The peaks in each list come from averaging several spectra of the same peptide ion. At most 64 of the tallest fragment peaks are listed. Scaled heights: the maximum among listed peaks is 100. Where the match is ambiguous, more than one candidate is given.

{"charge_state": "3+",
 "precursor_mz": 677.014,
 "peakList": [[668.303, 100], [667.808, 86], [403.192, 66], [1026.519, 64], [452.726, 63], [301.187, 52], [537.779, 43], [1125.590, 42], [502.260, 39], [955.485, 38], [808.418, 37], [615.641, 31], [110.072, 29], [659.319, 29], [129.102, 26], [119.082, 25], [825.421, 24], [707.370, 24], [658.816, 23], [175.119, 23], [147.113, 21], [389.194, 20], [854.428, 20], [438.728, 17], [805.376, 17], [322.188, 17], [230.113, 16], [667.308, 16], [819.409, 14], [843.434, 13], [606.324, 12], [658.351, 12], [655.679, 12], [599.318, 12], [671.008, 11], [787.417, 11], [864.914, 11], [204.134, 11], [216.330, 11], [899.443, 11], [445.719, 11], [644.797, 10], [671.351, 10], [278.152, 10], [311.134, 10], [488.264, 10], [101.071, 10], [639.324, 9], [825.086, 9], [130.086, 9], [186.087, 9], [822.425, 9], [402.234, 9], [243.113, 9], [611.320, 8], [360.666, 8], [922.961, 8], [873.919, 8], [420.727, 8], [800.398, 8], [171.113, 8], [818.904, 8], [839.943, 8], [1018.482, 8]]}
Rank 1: LAHAM(ox)GAHVVAFTTSESKR (very strong, 99%)
PTMs: oxidation on M5
Intensity explained: 49%
Order taken from the database: M5-H8, S15-K18
Peak annotations: 110.072 -> Imm-H, 171.113 -> int(VA), 175.119 -> y1, 322.188 -> b3, 403.192 -> b8++, 452.726 -> b9++, 502.260 -> b10++, 537.779 -> b11++, 606.324 -> y5, 611.320 -> b12++, 615.641 -> y17+++, 639.324 -> y18+++, 655.679 -> prec-CH4SO+++, 671.008 -> prec-H2O+++, 671.351 -> prec-H2O+++ isotope, 707.370 -> y6, 805.376 -> b8, 808.418 -> y7, 818.904 -> y15++, 819.409 -> y15++ isotope, 822.425 -> y16-CH4SO++, 854.428 -> y16++, 922.961 -> y17++, 955.485 -> y8, 1026.519 -> y9, 1125.590 -> y10

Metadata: Derived from Escherichia coli. Ion dissociation was performed by HCD.